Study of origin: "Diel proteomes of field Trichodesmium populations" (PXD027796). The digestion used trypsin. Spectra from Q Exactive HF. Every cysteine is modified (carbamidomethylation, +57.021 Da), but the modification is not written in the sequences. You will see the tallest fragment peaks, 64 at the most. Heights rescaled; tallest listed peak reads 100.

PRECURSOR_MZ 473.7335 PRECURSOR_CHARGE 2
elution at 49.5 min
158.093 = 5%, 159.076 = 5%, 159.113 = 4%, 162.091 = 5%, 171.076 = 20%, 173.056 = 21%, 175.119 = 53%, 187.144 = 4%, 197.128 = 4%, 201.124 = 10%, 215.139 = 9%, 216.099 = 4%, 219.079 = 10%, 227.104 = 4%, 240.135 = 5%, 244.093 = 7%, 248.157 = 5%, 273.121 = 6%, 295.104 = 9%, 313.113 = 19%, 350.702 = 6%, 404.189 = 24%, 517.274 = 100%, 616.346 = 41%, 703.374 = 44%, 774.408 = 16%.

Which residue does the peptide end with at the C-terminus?
Arginine, written R.

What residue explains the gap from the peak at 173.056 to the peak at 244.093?
A residue mass of 71.037, that of alanine (A), matches the observed gap of 71.037.

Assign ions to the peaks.
y1 +R = 175.119, y3 +ND = 404.189, y4 +L = 517.274, y5 +V = 616.346, y6 +S = 703.374, y7 +A = 774.408, b2 +GD = 173.056, b3 +A = 244.093, y1-NH3 = 158.093, y2-NH3 = 273.121, b4-H2O = 313.113, a3 = 216.099, internal AS = 159.076

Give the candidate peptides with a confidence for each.
GDASVLNDR [99%]

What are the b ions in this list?
b2 and b3.